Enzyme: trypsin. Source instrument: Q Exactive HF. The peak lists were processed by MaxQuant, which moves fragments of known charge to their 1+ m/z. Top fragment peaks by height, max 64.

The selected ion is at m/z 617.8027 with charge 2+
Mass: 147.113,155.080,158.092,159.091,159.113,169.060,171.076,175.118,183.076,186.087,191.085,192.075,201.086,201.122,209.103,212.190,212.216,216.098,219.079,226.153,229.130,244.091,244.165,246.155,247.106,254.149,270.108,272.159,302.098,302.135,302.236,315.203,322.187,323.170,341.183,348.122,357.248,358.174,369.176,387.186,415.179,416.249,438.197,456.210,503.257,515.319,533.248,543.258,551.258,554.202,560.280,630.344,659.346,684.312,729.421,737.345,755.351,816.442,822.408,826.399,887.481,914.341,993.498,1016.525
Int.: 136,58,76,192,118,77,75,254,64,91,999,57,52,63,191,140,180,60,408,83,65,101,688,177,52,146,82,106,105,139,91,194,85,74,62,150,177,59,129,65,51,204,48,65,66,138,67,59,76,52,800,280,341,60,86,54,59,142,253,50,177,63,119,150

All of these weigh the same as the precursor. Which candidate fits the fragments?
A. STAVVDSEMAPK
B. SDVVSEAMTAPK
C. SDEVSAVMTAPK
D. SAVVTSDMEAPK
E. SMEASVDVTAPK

E, that is, SMEASVDVTAPK. Per candidate, the matched b and y ions number 3 for A, 5 for B, 4 for C, 3 for D and 12 for E.

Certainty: very strong
What each peak is: 191.085 = a2, 244.165 = y2, 219.079 = b2, 630.344 = y6, 416.249 = y4, 315.203 = y3, 887.481 = y9, 348.122 = b3, 1016.525 = y10, 254.149 = int(VTA-H2O), 816.442 = y8, 302.135 = int(SVD), 515.319 = y5, 147.113 = y1, 272.159 = int(VTA), 729.421 = y7, 226.153 = y2-H2O, 387.186 = int(EASV)